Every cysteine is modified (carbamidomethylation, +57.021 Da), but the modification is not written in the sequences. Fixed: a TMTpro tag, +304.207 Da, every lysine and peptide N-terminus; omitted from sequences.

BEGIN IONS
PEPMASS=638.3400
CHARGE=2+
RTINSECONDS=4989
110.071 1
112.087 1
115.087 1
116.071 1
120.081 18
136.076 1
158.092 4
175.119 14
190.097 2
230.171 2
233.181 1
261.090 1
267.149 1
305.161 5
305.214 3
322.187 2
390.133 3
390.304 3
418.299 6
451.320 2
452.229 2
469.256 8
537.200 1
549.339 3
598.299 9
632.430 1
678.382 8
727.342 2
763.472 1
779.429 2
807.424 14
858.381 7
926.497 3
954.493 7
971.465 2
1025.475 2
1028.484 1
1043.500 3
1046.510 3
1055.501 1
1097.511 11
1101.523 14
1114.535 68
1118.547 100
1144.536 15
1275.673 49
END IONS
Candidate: IMEEFFR (50%); LMEEFFR (50%)
Mass alone cannot separate the I and L versions.
Precursor neutral mass: 1274.665 Da
Ion assignments (best match):
R-NH3 immonium 112.087
F immonium 120.081
y1-NH3+ 158.092
y1+ 175.119
y2-NH3+ 305.161
whole tag 305.214
y2+ 322.187
int. MEE 390.133
a1+ 390.304
b1+ 418.299
y3-NH3+ 452.229
y3+ 469.256
int. MEEF 537.200
b2+ 549.339
y4+ 598.299
b3+ 678.382
y5+ 727.342
a4+ 779.429
b4+ 807.424
y6+ 858.381
a5+ 926.497
b5+ 954.493
precursor+ 1275.673

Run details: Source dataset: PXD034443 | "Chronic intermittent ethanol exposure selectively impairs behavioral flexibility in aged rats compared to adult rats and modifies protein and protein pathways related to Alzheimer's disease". The sample was sourced from Rattus norvegicus. The sample: material: hippocampus; time: aged (70 weeks old at start); tmt mix: ethanol gavage and water gavage rats; fraction: 9. Proteins were proteolysed with trypsin. Instrument = Q Exactive HF.